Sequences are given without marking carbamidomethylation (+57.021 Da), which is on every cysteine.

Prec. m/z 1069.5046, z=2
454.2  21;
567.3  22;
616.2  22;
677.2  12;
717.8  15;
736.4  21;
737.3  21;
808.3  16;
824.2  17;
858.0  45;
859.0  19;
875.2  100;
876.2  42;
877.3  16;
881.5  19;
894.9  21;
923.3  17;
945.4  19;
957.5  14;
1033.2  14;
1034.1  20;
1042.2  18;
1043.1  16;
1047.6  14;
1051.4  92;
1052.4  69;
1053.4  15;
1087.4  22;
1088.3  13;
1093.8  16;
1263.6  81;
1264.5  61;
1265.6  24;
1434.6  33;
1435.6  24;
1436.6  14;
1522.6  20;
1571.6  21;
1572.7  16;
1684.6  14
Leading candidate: TFTHEGSDPDGSVAAVIYSGK
Probability: 0.99
Mods: none
Precursor mass error: -0.8 ppm
Cleavages seen: 9 of 20
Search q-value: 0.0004
Peak labels:
454.2  21 (y4);
567.3  22 (y5);
616.2  22 (b5);
677.2  12 (unknown);
717.8  15 (unknown);
736.4  21 (unknown);
737.3  21 (y7);
808.3  16 (y8);
824.2  17 (unknown);
858.0  45 (unknown);
859.0  19 (unknown);
875.2  100 (b8);
876.2  42 (b8 iso1);
877.3  16 (unknown);
881.5  19 (unknown);
894.9  21 (y18 2+);
923.3  17 (unknown);
945.4  19 (y19 2+);
957.5  14 (unknown);
1033.2  14 (unknown);
1034.1  20 (unknown);
1042.2  18 (unknown);
1043.1  16 (unknown);
1047.6  14 (unknown);
1051.4  92 (y11);
1052.4  69 (y11 iso1);
1053.4  15 (unknown);
1087.4  22 (b10);
1088.3  13 (b10 iso1);
1093.8  16 (unknown);
1263.6  81 (y13);
1264.5  61 (y13 iso1);
1265.6  24 (unknown);
1434.6  33 (unknown);
1435.6  24 (unknown);
1436.6  14 (unknown);
1522.6  20 (y16);
1571.6  21 (b16);
1572.7  16 (b16 iso1);
1684.6  14 (b17)

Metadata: The proteins had been digested by trypsin. Fragmentation method: CID. Fragments were measured at unit resolution, so match them within 0.5 m/z.